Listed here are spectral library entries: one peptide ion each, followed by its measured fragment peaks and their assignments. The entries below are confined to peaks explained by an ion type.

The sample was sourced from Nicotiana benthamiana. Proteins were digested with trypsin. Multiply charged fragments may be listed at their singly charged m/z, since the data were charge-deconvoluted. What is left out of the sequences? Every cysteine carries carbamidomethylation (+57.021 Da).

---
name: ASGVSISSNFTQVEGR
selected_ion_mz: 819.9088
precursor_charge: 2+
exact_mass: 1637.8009
masses: [173.128, 198.087, 201.123, 216.098, 232.140, 244.129, 287.171, 315.166, 361.183, 384.187, 402.198, 460.252, 497.271, 588.310, 836.424, 1037.499, 1107.511, 1124.531, 1237.615, 1324.648]
heights: [58, 155, 48, 68, 106, 74, 233, 90, 110, 90, 72, 80, 49, 56, 109, 311, 51, 999, 256, 650]
ion: ["internal-SI-CO", "b3-H2O", "internal-SI", "b3", "y2", "internal-SGV", "a4", "b4", "y3", "b5-H2O", "b5", "y4", "b6-H2O", "y5", "y7", "y9", "y10-NH3", "y10", "y11", "y12"]
Match confidence: 99%

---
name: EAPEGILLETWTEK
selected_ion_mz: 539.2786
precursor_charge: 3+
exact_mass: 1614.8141
masses: [102.055, 129.102, 130.086, 147.113, 159.092, 173.092, 199.107, 215.139, 227.103, 243.134, 258.145, 276.156, 284.124, 377.203, 397.207, 466.192, 484.204, 510.292, 563.281, 569.291, 579.277, 597.287, 664.329, 710.371, 775.355, 793.372, 906.455, 1019.537]
heights: [305, 164, 102, 201, 162, 170, 102, 97, 270, 135, 101, 116, 440, 310, 332, 182, 163, 263, 227, 107, 197, 457, 670, 259, 301, 999, 547, 177]
ion: ["a1", "y1-H2O", "y1-NH3", "y1", "imm. W", "a2", "internal-PE-CO", "internal-LE-CO", "internal-PE", "internal-LE", "y2-H2O", "y2", "internal-PEG", "y3", "internal-PEGI", "b5-H2O", "b5", "internal-PEGIL", "y4", "a6", "b6-H2O", "b6", "y5", "b7", "y6-H2O", "y6", "y7", "y8"]
Match confidence: 99%

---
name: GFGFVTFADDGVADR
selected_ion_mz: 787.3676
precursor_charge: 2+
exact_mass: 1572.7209
masses: [120.081, 175.119, 177.102, 205.097, 262.118, 304.165, 361.185, 381.192, 409.187, 480.260, 508.255, 517.273, 609.302, 632.295, 747.326, 818.363, 965.431, 1066.478, 1165.547, 1369.637]
heights: [211, 103, 181, 148, 255, 37, 87, 225, 129, 123, 44, 190, 35, 123, 156, 345, 421, 999, 443, 75]
ion: ["imm. F", "y1", "a2", "b2", "b3", "internal-GFV", "y3", "a4", "b4", "a5", "b5", "y5", "b6", "y6", "y7", "y8", "y9", "y10", "y11", "y13"]
Match confidence: 99%

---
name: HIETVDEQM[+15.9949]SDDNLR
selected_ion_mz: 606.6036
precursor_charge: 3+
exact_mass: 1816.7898
masses: [101.071, 102.055, 110.071, 175.119, 201.123, 223.156, 228.134, 245.077, 251.150, 288.202, 402.246, 463.228, 481.240, 517.272, 562.298, 580.309, 632.301, 695.334, 719.331, 802.368, 824.377, 866.365, 952.434]
heights: [237, 217, 276, 481, 85, 192, 80, 183, 289, 91, 163, 189, 169, 228, 246, 255, 295, 548, 999, 347, 289, 406, 164]
ion: ["imm. Q", "imm. E", "imm. H", "y1", "internal-TV", "a2", "internal-NL", "internal-DE", "b2", "y2", "y3", "b4-H2O", "b4", "y4", "b5-H2O", "b5", "y5", "b6", "y6", "y7-CH4SO", "b7", "y7", "b8"]
Match confidence: 99%

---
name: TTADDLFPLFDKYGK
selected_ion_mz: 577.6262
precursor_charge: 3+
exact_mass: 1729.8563
masses: [120.081, 129.102, 130.086, 136.076, 147.113, 175.108, 183.149, 185.092, 201.123, 203.103, 211.144, 229.118, 302.098, 344.145, 415.183, 495.293, 601.332, 610.320, 757.387, 870.473, 967.524, 1114.592, 1528.772]
heights: [450, 111, 228, 50, 68, 241, 76, 101, 54, 162, 52, 56, 187, 74, 84, 71, 61, 51, 213, 113, 999, 221, 81]
ion: ["imm. F", "y1-H2O", "y1-NH3", "imm. Y", "y1", "a2", "internal-PL-CO", "b2-H2O", "internal-DL-CO", "b2", "internal-PL", "internal-DL", "internal-ADD", "internal-DDL", "internal-ADDL", "y4", "internal-PLFDK", "y5", "y6", "y7", "y8", "y9", "y13"]
Match confidence: 99%